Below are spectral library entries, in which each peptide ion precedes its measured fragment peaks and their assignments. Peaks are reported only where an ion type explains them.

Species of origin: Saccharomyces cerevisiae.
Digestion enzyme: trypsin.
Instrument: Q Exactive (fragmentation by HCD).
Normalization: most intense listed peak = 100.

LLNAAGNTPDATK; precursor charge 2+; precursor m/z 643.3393
129.102:16 "y1-H2O" / 158.093:13 "int. NA-CO" / 186.087:33 "int. NA" / 199.180:100 "a2" / 227.174:37 "b2"
228.133:10 "int. LN" / 341.217:36 "b3" / 370.210:11 "int. LNAA" / 531.275:35 "y5" / 632.323:11 "y6"
746.368:9 "y7" / 803.390:90 "y8" / 874.423:66 "y9" / 945.461:15 "y10" / 1059.503:52 "y11"
Confidence: 0.99

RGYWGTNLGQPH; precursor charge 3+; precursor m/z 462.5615
110.072:14 "imm H" / 136.076:10 "imm Y" / 156.077:21 "y1" / 159.091:17 "imm W" / 235.119:33 "y2-H2O"
253.129:100 "y2" / 349.199:7 "a3" / 377.193:16 "b3" / 438.208:27 "y4" / 535.276:10 "a4"
551.292:16 "y5" / 563.273:15 "b4" / 620.291:28 "b5" / 703.330:9 "b6-H2O" / 817.368:10 "b7-H2O"
835.386:23 "b7"
Confidence: 0.99

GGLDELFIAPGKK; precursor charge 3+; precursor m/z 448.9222
115.050:16 "b2" / 120.081:58 "imm F" / 129.102:20 "y1-H2O" / 130.086:7 "y1-NH3" / 143.118:26 "int. GL-CO"
147.112:19 "y1" / 171.113:11 "int. GL" / 186.123:11 "int. GK" / 215.142:17 "y4++" / 217.081:17 "int. DE-CO"
228.133:9 "b3" / 229.117:14 "int. LD" / 233.164:16 "int. LF-CO" / 245.076:51 "int. DE" / 261.160:11 "int. LF"
283.175:27 "int. PGK" / 332.228:7 "y3" / 354.213:7 "int. APGK" / 358.160:38 "int. LDE" / 429.281:100 "y4"
500.319:63 "y5" / 505.228:9 "int. DELF" / 559.318:10 "y10++" / 585.285:7 "b6" / 613.401:42 "y6"
732.355:9 "b7" / 760.468:39 "y7" / 873.553:13 "y8"
Confidence: 0.99

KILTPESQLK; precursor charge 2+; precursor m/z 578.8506
84.081:50 "imm K-NH3" / 86.097:9 "imm L/I" / 129.102:100 "y1-H2O" / 147.112:6 "y1" / 475.284:7 "y4"
701.378:29 "y6" / 802.425:16 "y7" / 1028.597:8 "y9"
Confidence: 0.99